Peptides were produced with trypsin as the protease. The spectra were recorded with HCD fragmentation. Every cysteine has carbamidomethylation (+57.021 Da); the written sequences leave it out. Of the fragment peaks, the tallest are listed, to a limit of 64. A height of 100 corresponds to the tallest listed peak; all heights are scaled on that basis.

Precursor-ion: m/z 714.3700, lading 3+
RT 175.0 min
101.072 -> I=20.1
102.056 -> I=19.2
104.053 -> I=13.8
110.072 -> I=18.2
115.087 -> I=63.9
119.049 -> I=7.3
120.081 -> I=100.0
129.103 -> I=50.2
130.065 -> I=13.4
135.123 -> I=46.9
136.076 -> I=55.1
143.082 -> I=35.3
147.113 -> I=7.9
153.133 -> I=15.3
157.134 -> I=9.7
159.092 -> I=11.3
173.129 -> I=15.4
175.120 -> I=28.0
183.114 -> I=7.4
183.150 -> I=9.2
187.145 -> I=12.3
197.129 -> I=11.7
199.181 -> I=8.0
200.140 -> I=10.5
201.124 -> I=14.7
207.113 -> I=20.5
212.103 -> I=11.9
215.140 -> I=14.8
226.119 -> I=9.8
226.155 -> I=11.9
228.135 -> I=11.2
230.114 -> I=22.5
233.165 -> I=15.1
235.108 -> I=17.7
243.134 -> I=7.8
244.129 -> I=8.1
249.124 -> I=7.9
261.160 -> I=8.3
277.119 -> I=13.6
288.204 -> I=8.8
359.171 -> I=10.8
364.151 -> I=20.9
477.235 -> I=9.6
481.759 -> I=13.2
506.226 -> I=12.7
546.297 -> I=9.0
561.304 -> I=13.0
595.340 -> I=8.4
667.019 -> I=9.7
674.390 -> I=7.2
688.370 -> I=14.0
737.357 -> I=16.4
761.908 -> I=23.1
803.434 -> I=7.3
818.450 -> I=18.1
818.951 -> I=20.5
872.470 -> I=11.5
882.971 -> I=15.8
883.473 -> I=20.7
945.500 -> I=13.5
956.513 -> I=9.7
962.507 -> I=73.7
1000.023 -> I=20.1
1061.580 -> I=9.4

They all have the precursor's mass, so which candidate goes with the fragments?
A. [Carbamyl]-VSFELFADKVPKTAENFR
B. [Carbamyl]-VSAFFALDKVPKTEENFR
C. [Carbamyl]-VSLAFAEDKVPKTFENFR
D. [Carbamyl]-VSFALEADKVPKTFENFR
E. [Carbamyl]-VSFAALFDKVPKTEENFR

Answer: A
Totals of matched b and y ions: 15 for A, 6 for B, 6 for C, 7 for D and 7 for E.

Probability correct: 0.90
Peak annotations: 120.08 immonium F, 962.51 y8, 115.09 a1, 143.08 b1, 175.12 y1, 761.91 y13++, 230.11 b2, 364.15 internal-SFE, 883.47 y15++ isotope, 207.11 internal-SF-CO, 818.95 y14++ isotope, 1000.02 y17++, 102.06 immonium E, 818.45 y14++, 235.11 internal-SF, 737.36 y6, 882.97 y15++, 233.17 internal-LF-CO, 215.14 internal-EL-CO, 688.37 y12++, 277.12 internal-FE, 481.76 y8++, 506.23 b4, 226.16 internal-PK, 212.10 b2-H2O, 197.13 internal-VP, 359.17 b3-H2O, 956.51 y16++, 667.02 y17+++, 477.24 internal-SFEL, 1061.58 y9, 595.34 y10++, 261.16 internal-LF, 244.13 internal-DK, 249.12 internal-FE-CO, 243.13 internal-EL